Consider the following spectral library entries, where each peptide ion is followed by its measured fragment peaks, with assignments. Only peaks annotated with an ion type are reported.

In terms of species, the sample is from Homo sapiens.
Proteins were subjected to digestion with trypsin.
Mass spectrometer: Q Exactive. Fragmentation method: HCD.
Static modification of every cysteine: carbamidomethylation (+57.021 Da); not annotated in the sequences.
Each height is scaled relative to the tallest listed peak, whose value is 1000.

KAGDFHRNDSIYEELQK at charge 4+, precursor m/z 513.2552
- 101.071|71 [immonium Q]
- 102.055|169 [immonium E]
- 110.071|126 [immonium H]
- 120.081|86 [b3-H2O++]
- 129.102|535 [y1-H2O]
- 130.086|131 [y1-NH3]
- 136.076|1000 [immonium Y]
- 147.113|199 [y1]
- 240.134|92 [b3-NH3]
- 242.150|83 [internal-LQ]
- 257.161|124 [b3]
- 258.145|201 [y2-NH3]
- 259.092|75 [internal-EE]
- 265.118|93 [internal-YE-CO]
- 275.171|138 [y2]
- 293.113|113 [internal-YE]
- 347.833|144 [b9+++]
- 355.161|62 [b4-NH3]
- 372.189|92 [b4]
- 376.844|90 [b10+++]
- 388.255|146 [y3]
- 405.206|89 [y6++]
- 422.155|130 [internal-YEE]
- 499.286|84 [y4-H2O]
- 517.297|251 [y4]
- 521.246|230 [b9++]
- 535.239|59 [internal-IYEE]
- 555.756|323 [b10-H2O++]
- 564.762|630 [b10++]
- 612.299|126 [b11-H2O++]
- 621.304|272 [b11++]
- 628.329|130 [y5-H2O]
- 646.340|392 [y5]
- 702.835|65 [b12++]
- 767.355|53 [b13++]
- 809.402|439 [y6]
ID confidence: almost certain